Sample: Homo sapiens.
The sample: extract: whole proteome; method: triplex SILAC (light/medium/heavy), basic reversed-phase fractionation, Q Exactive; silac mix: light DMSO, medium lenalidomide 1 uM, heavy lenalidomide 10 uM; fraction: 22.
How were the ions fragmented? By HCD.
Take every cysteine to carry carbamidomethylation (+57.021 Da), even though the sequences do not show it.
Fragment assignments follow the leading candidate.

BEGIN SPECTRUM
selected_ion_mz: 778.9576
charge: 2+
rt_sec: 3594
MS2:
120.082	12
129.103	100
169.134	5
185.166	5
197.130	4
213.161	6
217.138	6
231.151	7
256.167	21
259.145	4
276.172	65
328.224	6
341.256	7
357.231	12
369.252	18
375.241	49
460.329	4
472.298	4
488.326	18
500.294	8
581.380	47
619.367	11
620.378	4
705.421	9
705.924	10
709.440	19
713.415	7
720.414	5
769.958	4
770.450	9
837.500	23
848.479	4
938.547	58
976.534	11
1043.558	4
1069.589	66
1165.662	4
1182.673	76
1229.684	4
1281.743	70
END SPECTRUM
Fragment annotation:
y10: 1182.67
y11: 1281.74
y9: 1069.59
b2: 276.17
y8: 938.55
b3: 375.24
y5: 581.38
y7: 837.50
y6: 709.44
b4: 488.33
immonium F: 120.08
b3-H2O: 357.23
b8: 976.53
b5: 619.37
y12^2+ isotope: 705.92
precursor-NH3^2+: 770.45
y12^2+: 705.42
int. KVL: 341.26
b12^2+: 713.42
y3: 328.22
y2-H2O: 213.16
int. PV-CO: 169.13
b6: 720.41
b7: 848.48
int. KVLM: 472.30
int. PV: 197.13
b2-NH3: 259.15
precursor-H2O^2+: 769.96
b10: 1229.68
a4: 460.33
Interpretation: FKVLMTQQPRPVL [99%]
Chemical formula: C72H121N19O17S; Theoretical neutral mass: 1555.8909 Da